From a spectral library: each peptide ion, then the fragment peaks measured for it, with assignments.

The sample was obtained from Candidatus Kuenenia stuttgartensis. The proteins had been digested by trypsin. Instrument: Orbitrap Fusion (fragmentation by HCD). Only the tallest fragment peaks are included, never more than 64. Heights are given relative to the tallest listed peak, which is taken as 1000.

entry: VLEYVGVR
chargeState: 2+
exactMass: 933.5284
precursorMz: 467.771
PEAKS
mass_to_charge:120.081 | relInt:15
mass_to_charge:129.103 | relInt:32 | id:int(VG-CO)
mass_to_charge:136.076 | relInt:39 | id:immonium Y
mass_to_charge:157.098 | relInt:11 | id:int(VG)
mass_to_charge:158.093 | relInt:28 | id:y1-NH3
mass_to_charge:173.471 | relInt:21
mass_to_charge:175.120 | relInt:102 | id:y1
mass_to_charge:177.103 | relInt:17
mass_to_charge:185.166 | relInt:544 | id:a2
mass_to_charge:187.145 | relInt:10
mass_to_charge:201.124 | relInt:12
mass_to_charge:213.161 | relInt:190 | id:b2
mass_to_charge:215.140 | relInt:54 | id:int(LE-CO)
mass_to_charge:235.145 | relInt:17 | id:int(YV-CO)
mass_to_charge:243.135 | relInt:49 | id:int(LE)
mass_to_charge:247.109 | relInt:19
mass_to_charge:256.024 | relInt:30
mass_to_charge:257.031 | relInt:13
mass_to_charge:257.162 | relInt:14 | id:y2-NH3
mass_to_charge:263.140 | relInt:12 | id:int(YV)
mass_to_charge:265.120 | relInt:25 | id:int(EY-CO)
mass_to_charge:293.115 | relInt:30 | id:int(EY)
mass_to_charge:314.184 | relInt:57 | id:y3-NH3
mass_to_charge:331.211 | relInt:140 | id:y3
mass_to_charge:342.204 | relInt:34 | id:b3
mass_to_charge:361.541 | relInt:24
mass_to_charge:362.538 | relInt:12
mass_to_charge:374.173 | relInt:14
mass_to_charge:406.199 | relInt:22 | id:int(LEY)
mass_to_charge:413.253 | relInt:31 | id:y4-NH3
mass_to_charge:430.279 | relInt:153 | id:y4
mass_to_charge:431.195 | relInt:16
mass_to_charge:449.205 | relInt:11 | id:int(EYVG)
mass_to_charge:576.317 | relInt:16 | id:y5-NH3
mass_to_charge:593.344 | relInt:443 | id:y5
mass_to_charge:704.376 | relInt:97 | id:y6-H2O
mass_to_charge:722.387 | relInt:1000 | id:y6
mass_to_charge:835.472 | relInt:270 | id:y7
Est. probability: 0.99

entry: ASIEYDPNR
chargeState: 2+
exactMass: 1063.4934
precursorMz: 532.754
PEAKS
mass_to_charge:129.103 | relInt:11
mass_to_charge:131.082 | relInt:51 | id:a2
mass_to_charge:136.076 | relInt:14 | id:immonium Y
mass_to_charge:141.067 | relInt:11 | id:b2-H2O
mass_to_charge:159.077 | relInt:65 | id:b2
mass_to_charge:160.044 | relInt:35
mass_to_charge:173.093 | relInt:14
mass_to_charge:173.129 | relInt:126 | id:int(SI-CO)
mass_to_charge:175.120 | relInt:62 | id:y1
mass_to_charge:178.054 | relInt:86
mass_to_charge:183.114 | relInt:11 | id:int(SI-H2O)
mass_to_charge:193.612 | relInt:10
mass_to_charge:196.065 | relInt:15
mass_to_charge:201.088 | relInt:19
mass_to_charge:201.125 | relInt:50 | id:int(SI)
mass_to_charge:210.027 | relInt:58
mass_to_charge:210.060 | relInt:12
mass_to_charge:212.104 | relInt:12 | id:int(PN)
mass_to_charge:215.140 | relInt:122 | id:int(IE-CO)
mass_to_charge:221.086 | relInt:17
mass_to_charge:225.044 | relInt:17
mass_to_charge:226.156 | relInt:13
mass_to_charge:239.096 | relInt:37
mass_to_charge:243.135 | relInt:133 | id:int(IE)
mass_to_charge:246.081 | relInt:35
mass_to_charge:247.109 | relInt:12
mass_to_charge:254.151 | relInt:183 | id:b3-H2O
mass_to_charge:272.137 | relInt:11 | id:y2-NH3
mass_to_charge:272.162 | relInt:27 | id:b3
mass_to_charge:275.104 | relInt:15
mass_to_charge:286.076 | relInt:30
mass_to_charge:289.164 | relInt:10 | id:y2
mass_to_charge:299.063 | relInt:15
mass_to_charge:302.053 | relInt:12
mass_to_charge:303.102 | relInt:15
mass_to_charge:308.064 | relInt:24
mass_to_charge:319.080 | relInt:25
mass_to_charge:330.168 | relInt:26 | id:int(SIE)
mass_to_charge:368.206 | relInt:28 | id:y3-H2O
mass_to_charge:369.190 | relInt:73 | id:y3-NH3
mass_to_charge:373.210 | relInt:19 | id:a4
mass_to_charge:383.195 | relInt:15 | id:b4-H2O
mass_to_charge:386.217 | relInt:1000 | id:y3
mass_to_charge:390.132 | relInt:17
mass_to_charge:401.205 | relInt:27 | id:b4
mass_to_charge:428.089 | relInt:23
mass_to_charge:484.218 | relInt:16 | id:y4-NH3
mass_to_charge:501.244 | relInt:131 | id:y4
mass_to_charge:514.137 | relInt:23
mass_to_charge:620.328 | relInt:10
mass_to_charge:647.281 | relInt:10 | id:y5-NH3
mass_to_charge:664.308 | relInt:555 | id:y5
mass_to_charge:749.372 | relInt:11
mass_to_charge:750.374 | relInt:12
mass_to_charge:775.341 | relInt:91 | id:y6-H2O
mass_to_charge:793.352 | relInt:695 | id:y6
mass_to_charge:863.460 | relInt:11
mass_to_charge:906.437 | relInt:128 | id:y7
mass_to_charge:993.468 | relInt:26 | id:y8
Est. probability: 0.99